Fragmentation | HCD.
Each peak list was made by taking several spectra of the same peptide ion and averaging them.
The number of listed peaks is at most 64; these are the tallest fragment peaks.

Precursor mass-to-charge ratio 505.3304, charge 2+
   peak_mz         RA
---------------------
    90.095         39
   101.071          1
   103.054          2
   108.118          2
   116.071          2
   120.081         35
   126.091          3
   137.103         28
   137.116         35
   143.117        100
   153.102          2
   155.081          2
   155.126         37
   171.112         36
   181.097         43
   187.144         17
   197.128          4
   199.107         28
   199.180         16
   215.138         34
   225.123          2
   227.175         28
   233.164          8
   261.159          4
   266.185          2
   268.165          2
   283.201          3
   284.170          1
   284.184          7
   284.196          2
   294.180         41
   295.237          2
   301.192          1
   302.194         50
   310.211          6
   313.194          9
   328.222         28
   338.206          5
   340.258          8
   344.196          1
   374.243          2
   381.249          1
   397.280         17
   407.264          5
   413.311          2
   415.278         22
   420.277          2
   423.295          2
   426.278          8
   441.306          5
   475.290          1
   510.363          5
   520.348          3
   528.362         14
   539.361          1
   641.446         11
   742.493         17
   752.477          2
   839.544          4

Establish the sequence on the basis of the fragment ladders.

Given a precursor m/z of 505.3304 and a charge of 2+, the neutral mass equals 1008.646 Da.

y ladder (C-terminus first), start = water + proton (19.018):
y1 155.126: +136.108 = K(+8.01)
y2 302.194: +147.068 = F
y3 415.278: +113.084 = L/I
y4 528.362: +113.084 = L/I
y5 641.446: +113.084 = L/I
y6 742.493: +101.047 = T
y7 839.544: +97.051 = P
Step from the final y ion to the whole peptide (MH+): 170.11 = a gap consistent with A + V, or G + L/I

b series, N-terminal residue first, counted from a proton (1.007):
b2 171.112: +170.105 = a gap consistent with A + V, or G + L/I
b3 268.165: +97.053 = P

Result: [170.105]PTLLLFK(+8), incomplete where a mass is shown. I and L are not distinguished.

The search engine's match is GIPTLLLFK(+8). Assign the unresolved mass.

Gap 170.105 -> GI (170.106)
Total: 1008.646 Da calculated, 1008.646 Da from the precursor.

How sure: confident, 99%
Fragment assignments: y_1 = 155.13, y_2 = 302.19, y_3 = 415.28, y_4 = 528.36, y_5 = 641.45, y_6 = 742.49, y_7 = 839.54, y_7++ = 420.28, b_2 = 171.11, b_3 = 268.17, y_1-H2O = 137.12, y_2-H2O = 284.18, b_2-H2O = 153.10, a_2 = 143.12, internal-PT-H2O = 181.10, internal-TL-CO = 187.14, internal-TL-H2O = 197.13, internal-PT = 199.11, internal-LL-CO = 199.18, internal-TL = 215.14, internal-LL = 227.18, internal-LF-CO = 233.16, internal-LF = 261.16, internal-TLL-H2O = 310.21, internal-TLL = 328.22, internal-LLL = 340.26, internal-LLF = 374.24, internal-TLLL = 441.31, Imm-F = 120.08